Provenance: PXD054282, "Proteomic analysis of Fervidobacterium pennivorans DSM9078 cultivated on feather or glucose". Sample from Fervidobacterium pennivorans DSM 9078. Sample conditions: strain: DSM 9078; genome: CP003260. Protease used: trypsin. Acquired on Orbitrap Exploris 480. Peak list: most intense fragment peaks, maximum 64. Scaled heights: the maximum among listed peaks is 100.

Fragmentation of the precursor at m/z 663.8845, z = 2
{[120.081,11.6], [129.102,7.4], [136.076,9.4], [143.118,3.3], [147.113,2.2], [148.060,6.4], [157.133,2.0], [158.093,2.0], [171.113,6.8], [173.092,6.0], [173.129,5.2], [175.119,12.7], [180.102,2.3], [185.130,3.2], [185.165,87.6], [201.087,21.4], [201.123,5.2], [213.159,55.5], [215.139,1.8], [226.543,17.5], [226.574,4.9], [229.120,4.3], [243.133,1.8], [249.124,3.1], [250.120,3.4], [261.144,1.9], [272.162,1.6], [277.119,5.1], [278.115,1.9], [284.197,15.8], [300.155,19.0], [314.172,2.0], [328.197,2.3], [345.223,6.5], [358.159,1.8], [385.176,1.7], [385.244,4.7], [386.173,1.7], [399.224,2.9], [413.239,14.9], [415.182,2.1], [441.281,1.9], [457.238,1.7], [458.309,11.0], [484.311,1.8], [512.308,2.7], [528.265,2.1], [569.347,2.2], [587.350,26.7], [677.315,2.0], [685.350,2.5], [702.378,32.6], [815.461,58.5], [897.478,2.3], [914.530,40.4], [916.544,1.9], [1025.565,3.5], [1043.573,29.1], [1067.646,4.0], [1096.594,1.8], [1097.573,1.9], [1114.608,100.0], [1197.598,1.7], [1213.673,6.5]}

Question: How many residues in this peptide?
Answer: Length: 12 residues.

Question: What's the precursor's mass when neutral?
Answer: 1325.754 Da; that is (m/z − 1.00728) times 2.

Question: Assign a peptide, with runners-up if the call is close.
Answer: LVAEVIDELGIR (confidence 99%)

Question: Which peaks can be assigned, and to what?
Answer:
internal VA-CO	143.118
y1-NH3	158.093
internal VA	171.113
internal AE-CO	173.092
y1	175.119
a2	185.165
internal AE	201.087
internal EV-CO	201.123
b2	213.159
internal EL-CO	215.139
internal EV	229.120
internal EL	243.133
b3	284.197
internal VAE	300.155
y3-NH3	328.197
y3	345.223
internal IDE	358.159
a4	385.244
y7-H2O 2+	399.224
b4	413.239
internal DELG	415.182
y4-NH3	441.281
y4	458.309
a5	484.311
b5	512.308
y5	587.350
y6-NH3	685.350
y6	702.378
y7	815.461
y8	914.530
y9-H2O	1025.565
y9	1043.573
y10-H2O	1096.594
y10-NH3	1097.573
y10	1114.608
y11	1213.673

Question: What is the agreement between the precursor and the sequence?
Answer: A theoretical m/z of 663.8850 puts the error at -0.8 ppm.